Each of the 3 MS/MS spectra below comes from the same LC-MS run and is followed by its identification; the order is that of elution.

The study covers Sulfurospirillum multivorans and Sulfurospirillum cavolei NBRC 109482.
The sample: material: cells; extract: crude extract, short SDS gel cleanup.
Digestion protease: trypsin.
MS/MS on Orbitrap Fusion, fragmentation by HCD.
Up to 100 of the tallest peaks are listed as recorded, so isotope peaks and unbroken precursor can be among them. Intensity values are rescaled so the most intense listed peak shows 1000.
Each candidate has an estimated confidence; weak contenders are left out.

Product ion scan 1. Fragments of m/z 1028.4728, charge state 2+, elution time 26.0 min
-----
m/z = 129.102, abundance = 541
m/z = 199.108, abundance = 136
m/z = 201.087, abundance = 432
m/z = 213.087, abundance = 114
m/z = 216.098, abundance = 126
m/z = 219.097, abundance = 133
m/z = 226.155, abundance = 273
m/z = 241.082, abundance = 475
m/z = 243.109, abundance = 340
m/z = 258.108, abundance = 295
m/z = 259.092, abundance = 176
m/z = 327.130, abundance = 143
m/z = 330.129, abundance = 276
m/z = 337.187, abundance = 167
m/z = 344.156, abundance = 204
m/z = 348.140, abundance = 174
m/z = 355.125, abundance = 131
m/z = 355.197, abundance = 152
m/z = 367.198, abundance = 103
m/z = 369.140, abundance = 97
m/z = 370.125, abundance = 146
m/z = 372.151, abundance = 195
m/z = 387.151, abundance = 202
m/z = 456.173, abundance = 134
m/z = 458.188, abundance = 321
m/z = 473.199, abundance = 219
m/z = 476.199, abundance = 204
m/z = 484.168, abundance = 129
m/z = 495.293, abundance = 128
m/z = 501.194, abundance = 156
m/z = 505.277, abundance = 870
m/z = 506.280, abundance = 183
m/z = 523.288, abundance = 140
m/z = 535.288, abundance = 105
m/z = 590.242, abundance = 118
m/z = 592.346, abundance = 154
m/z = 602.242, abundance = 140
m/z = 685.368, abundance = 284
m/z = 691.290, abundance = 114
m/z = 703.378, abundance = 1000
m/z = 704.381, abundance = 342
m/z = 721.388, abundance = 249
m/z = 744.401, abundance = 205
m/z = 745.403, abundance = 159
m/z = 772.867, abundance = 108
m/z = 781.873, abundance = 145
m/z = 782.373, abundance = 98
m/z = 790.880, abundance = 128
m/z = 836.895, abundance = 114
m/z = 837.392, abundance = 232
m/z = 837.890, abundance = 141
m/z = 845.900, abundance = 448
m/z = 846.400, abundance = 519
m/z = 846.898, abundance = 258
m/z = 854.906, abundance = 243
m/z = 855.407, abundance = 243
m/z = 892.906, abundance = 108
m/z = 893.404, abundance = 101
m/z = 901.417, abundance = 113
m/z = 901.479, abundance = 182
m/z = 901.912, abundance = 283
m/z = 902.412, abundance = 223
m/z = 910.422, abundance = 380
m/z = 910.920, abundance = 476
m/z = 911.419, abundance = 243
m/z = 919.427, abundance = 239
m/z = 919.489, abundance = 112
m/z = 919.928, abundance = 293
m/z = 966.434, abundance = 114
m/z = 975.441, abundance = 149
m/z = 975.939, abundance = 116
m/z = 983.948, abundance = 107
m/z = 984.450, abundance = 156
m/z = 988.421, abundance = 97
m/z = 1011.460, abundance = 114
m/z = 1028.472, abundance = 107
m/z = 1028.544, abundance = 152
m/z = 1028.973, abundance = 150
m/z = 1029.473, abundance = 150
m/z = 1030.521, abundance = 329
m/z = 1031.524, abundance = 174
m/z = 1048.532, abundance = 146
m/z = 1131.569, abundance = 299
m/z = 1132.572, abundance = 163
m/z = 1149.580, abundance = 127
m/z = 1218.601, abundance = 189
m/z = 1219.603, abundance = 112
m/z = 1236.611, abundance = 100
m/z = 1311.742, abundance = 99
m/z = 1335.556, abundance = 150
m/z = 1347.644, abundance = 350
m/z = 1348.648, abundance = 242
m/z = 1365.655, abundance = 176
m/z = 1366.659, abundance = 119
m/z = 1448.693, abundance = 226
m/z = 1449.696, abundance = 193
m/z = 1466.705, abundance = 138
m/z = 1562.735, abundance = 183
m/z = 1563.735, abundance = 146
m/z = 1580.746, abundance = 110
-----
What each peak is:
y2 +EA	219.097
y3 +E	348.140
y4 +Q	476.199
y5 +N	590.242
y6 +T	691.290
y12	1335.556
b3 +EPK	355.197
b5 +PA	523.288
b7 +PT	721.388
b9 +PT	919.489
b10 +E	1048.532
b11 +T	1149.580
b12 +S	1236.611
b13 +E	1365.655
b14 +T	1466.705
b15 +N	1580.746
b15(2+)	790.880
b16(2+) +Q	854.906
b17(2+) +E	919.427
b18(2+) +E	983.948
y2-18	201.087
y3-18	330.129
y4-18	458.188
b3-18	337.187
b5-18	505.277
b7-18	703.378
b9-18	901.479
b10-18	1030.521
b11-18	1131.569
b12-18	1218.601
b13-18	1347.644
b14-18	1448.693
b15-18	1562.735
b15-18(2+)	781.873
b16-18(2+)	845.900
b16-17(2+)	846.400
b17-18(2+)	910.422
b17-17(2+)	910.920
b18-17(2+)	975.441
a2	199.108
a5	495.293
precursor(2+)	1028.472
TN internal	216.098
PK internal	226.155
EE-18 internal	241.082
NQ internal	243.109
QE internal	258.108
EE internal	259.092
TNQ internal	344.156
PAPT internal	367.198
QEE-18 internal	369.140
NQE internal	372.151
QEE internal	387.151
ETNQ internal	473.199
NQEE internal	501.194
PKPAPT internal	592.346
b5-18 isotope	506.280
b7-18 isotope	704.381
b15-18(2+) isotope	782.373
b16-17(2+) isotope	846.898
b16(2+) isotope	855.407
b17-17(2+) isotope	911.419
b17(2+) isotope	919.928
b18-17(2+) isotope	975.939
b18(2+) isotope	984.450
precursor(2+) isotope	1028.973
precursor(2+) 2nd isotope	1029.473
b10-18 isotope	1031.524
b11-18 isotope	1132.572
b12-18 isotope	1219.603
b13-18 isotope	1348.648
b13 isotope	1366.659
b14-18 isotope	1449.696
b15-18 isotope	1563.735
Peptide: EPKPAPTPTETSETNQEEA, probability 0.99
Calculated mass: 2054.9280 Da
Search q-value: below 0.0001
Source protein: Hydrogenase-4 component A, iron-sulfur cluster containing subunit (hyfA, A0AA86ANB0)
Precursor neutral mass: 2054.931 Da

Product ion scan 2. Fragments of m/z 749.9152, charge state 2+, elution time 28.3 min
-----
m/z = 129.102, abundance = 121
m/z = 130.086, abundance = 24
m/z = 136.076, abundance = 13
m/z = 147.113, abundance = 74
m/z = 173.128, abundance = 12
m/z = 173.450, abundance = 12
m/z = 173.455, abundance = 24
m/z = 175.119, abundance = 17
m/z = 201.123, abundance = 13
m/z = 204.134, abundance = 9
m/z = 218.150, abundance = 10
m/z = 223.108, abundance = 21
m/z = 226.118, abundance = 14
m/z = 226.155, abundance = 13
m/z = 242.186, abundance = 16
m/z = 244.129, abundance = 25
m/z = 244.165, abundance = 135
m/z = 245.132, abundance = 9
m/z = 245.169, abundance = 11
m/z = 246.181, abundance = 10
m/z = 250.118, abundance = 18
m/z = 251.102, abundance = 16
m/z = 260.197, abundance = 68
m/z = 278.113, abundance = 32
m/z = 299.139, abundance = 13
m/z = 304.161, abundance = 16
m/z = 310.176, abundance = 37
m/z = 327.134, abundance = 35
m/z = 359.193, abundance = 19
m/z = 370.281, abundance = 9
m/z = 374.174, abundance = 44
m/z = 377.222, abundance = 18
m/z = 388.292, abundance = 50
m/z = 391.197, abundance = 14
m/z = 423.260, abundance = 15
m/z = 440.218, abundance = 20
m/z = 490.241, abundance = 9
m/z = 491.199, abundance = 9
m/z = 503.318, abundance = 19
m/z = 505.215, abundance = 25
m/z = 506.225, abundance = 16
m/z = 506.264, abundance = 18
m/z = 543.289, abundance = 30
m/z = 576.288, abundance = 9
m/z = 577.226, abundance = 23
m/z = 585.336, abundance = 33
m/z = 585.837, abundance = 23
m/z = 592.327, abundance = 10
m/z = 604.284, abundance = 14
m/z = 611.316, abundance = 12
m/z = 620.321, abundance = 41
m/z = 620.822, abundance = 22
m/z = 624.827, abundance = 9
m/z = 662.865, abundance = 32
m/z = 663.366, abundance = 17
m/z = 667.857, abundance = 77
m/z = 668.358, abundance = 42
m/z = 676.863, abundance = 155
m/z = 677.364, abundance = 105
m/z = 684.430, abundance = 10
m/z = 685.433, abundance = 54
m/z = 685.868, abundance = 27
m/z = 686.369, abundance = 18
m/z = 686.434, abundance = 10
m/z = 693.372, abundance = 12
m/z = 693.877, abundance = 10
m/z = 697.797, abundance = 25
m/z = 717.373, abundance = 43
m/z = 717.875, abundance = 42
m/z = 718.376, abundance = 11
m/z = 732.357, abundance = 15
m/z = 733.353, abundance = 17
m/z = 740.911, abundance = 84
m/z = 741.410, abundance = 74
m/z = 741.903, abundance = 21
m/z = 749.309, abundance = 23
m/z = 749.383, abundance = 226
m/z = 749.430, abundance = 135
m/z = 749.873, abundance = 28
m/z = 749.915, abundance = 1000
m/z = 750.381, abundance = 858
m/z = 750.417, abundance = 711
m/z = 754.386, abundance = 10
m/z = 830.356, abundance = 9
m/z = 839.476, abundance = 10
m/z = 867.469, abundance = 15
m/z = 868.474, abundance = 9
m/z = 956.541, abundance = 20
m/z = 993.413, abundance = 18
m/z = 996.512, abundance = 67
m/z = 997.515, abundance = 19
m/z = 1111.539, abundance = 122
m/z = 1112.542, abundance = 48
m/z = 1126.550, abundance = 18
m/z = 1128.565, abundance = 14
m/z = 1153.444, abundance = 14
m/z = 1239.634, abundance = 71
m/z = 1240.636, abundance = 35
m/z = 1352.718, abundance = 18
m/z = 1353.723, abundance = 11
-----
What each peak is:
y1 +K	147.113
y2 +L	260.197
y3 +K	388.292
y4 +D	503.318
y8	956.541
y10(2+) +GR	585.336
y12(2+) +SE	693.372
b2 +IS	201.123
b5 +EGR	543.289
b7 +PN	754.386
b8 +I	867.469
b9 +E	996.512
b10 +D	1111.539
b11 +K	1239.634
b11(2+)	620.321
b12 +L	1352.718
b12(2+)	676.863
y1-18	129.102
y1-17	130.086
y2-18	242.186
y3-18	370.281
b9-17(2+)	490.241
b11-18(2+)	611.316
b12-18(2+)	667.857
a2	173.128
a8	839.476
precursor-18(2+)	740.911
precursor(2+)	749.915
DK internal	244.129
DK internal isotope	245.132
y10(2+) isotope	585.837
b11(2+) isotope	620.822
b12-18(2+) isotope	668.358
b12(2+) isotope	677.364
y12(2+) isotope	693.877
precursor-18(2+) isotope	741.410
precursor(2+) isotope	750.417
b8 isotope	868.474
b9 isotope	997.515
b10 isotope	1112.542
b11 isotope	1240.636
b12 isotope	1353.723
Peptide: ISEGRPNIEDKLK, probability 0.99
Calculated mass: 1497.8151 Da
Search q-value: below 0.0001
Source protein: Carbamoyl phosphate synthase large chain (carB, A0AA86E1A4)
Precursor neutral mass: 1497.816 Da

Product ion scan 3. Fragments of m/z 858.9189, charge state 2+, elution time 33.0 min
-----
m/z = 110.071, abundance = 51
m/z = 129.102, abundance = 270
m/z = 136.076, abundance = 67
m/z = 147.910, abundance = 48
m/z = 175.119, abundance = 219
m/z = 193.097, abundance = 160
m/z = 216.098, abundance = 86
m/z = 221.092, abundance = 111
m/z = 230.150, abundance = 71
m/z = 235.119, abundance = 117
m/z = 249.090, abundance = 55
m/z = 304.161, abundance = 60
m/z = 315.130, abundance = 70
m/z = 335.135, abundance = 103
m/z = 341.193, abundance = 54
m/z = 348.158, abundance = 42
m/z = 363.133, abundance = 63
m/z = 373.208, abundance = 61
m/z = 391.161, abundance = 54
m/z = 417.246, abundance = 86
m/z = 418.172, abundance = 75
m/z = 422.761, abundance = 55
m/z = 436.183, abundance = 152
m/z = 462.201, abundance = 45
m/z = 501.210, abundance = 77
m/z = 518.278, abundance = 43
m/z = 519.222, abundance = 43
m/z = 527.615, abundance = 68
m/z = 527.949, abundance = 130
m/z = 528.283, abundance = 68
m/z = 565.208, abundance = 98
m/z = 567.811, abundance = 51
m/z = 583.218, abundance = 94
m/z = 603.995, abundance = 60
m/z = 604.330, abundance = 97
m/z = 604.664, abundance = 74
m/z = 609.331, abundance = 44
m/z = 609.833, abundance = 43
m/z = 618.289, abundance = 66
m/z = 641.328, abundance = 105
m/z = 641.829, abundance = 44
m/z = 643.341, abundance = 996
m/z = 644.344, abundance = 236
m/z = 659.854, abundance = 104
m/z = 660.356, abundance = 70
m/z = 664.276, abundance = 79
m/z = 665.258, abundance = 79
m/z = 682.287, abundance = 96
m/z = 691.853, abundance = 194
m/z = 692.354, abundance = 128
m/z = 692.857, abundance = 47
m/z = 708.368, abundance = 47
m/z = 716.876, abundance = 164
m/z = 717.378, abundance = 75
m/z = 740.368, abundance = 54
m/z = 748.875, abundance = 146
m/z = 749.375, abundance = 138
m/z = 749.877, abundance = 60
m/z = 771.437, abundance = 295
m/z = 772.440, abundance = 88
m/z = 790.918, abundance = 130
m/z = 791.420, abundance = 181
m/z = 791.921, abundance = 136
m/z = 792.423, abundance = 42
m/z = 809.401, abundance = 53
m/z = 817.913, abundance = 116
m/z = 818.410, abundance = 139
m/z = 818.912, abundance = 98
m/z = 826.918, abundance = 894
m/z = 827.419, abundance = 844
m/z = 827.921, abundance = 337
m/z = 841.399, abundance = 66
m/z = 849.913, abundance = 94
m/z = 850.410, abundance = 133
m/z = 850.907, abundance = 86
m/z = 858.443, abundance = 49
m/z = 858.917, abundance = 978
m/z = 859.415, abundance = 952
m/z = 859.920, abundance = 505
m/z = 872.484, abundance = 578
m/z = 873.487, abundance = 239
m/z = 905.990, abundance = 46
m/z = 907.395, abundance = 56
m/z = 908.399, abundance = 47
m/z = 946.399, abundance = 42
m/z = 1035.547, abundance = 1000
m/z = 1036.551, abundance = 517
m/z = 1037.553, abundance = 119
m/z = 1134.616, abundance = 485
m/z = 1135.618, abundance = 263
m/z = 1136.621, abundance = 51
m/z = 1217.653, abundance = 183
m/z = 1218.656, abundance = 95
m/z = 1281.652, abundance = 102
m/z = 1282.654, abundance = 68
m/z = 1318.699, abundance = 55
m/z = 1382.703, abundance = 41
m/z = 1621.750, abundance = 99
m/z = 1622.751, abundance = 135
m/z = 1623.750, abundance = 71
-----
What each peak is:
y1 +R	175.119
y2 +E	304.161
y3 +I	417.246
y5 +PE	643.341
y6 +K	771.437
y7 +T	872.484
y8 +Y	1035.547
y8(2+)	518.278
y9 +V	1134.616
y9(2+)	567.811
y10 +M(+15.99)	1281.652
y10(2+)	641.328
y11 +T	1382.703
y11(2+)	691.853
y12(2+) +N	748.875
b2 +GY	221.092
b3 +N	335.135
b4 +T	436.183
b5 +M(+15.99)	583.218
b6 +V	682.287
b8 +YT	946.399
y4-18	528.283
y10-64	1217.653
y10-64(2+)	609.331
y11-64	1318.699
y11-64(2+)	659.854
y12-64(2+)	716.876
y12-17(2+)	740.368
b4-18	418.172
b5-64	519.222
b5-18	565.208
b6-64	618.289
b6-18	664.276
b6-17	665.258
a2	193.097
precursor-64(2+)	826.918
precursor-18(2+)	849.913
precursor-17(2+)	850.410
precursor(2+)	858.917
NT internal	216.098
TK internal	230.150
TM(+15.99) internal	249.090
TM(+15.99)V internal	348.158
NTM(+15.99) internal	363.133
NTM(+15.99)V internal	462.201
imm. Y	136.076
y10-64(2+) isotope	609.833
y10(2+) isotope	641.829
y5 isotope	644.344
y11-64(2+) isotope	660.356
y11(2+) isotope	692.354
y11(2+) 2nd isotope	692.857
y12-64(2+) isotope	717.378
y12(2+) isotope	749.375
y12(2+) 2nd isotope	749.877
y6 isotope	772.440
precursor-64(2+) isotope	827.419
precursor-64(2+) 2nd isotope	827.921
precursor-17(2+) isotope	850.907
precursor(2+) isotope	859.415
precursor(2+) 2nd isotope	859.920
y7 isotope	873.487
y8 isotope	1036.551
y8 2nd isotope	1037.553
y9 isotope	1135.618
y9 2nd isotope	1136.621
y10-64 isotope	1218.656
y10 isotope	1282.654
Peptide: GYNTM(+15.99)VYTKPEIER, probability 0.99
Calculated mass: 1715.8189 Da
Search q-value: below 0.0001
Precursor neutral mass: 1715.823 Da